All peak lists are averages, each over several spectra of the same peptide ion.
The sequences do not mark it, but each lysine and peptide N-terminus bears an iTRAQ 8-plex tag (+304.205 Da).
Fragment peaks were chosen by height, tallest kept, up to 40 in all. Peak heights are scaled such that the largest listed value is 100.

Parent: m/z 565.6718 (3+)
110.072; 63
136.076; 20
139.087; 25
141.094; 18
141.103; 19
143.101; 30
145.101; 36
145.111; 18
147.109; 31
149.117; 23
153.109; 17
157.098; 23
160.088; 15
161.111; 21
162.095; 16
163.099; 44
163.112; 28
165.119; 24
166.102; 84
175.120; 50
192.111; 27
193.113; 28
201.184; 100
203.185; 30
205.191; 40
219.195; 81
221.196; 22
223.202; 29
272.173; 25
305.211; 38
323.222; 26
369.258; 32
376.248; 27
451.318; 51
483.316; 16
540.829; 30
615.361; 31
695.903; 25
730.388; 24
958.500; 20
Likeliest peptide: KLDDVLNNR
Confidence: 0.99
Modified residues: only the fixed ones | Calculated mass: 1693.9936 Da | Share of listed intensity explained: 18% | Bonds covered: 4 of 8
Identified fragments: y1 = 175.12, whole tag = 305.21, b1 2+ = 369.26, b3 2+ = 483.32, b4 2+ = 540.83, y5 = 615.36, y6 = 730.39, y8 = 958.50

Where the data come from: The sample was prepared from Escherichia coli. The experiment used HCD for fragmentation.